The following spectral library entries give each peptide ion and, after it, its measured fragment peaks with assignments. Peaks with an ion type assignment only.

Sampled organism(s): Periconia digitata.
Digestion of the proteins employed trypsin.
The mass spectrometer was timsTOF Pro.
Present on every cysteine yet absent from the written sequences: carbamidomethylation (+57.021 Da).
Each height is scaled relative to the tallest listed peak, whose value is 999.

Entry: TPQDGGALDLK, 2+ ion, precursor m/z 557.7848
```
627.27 [19] b7
673.38 [194] y7
740.35 [24] b8
788.41 [184] y8
837.36 [32] b9-H2O
855.38 [147] b9
916.47 [271] y9
996.49 [41] y10-NH3
1013.52 [508] y10
1114.56 [999] precursor
```
Estimated probability: 99%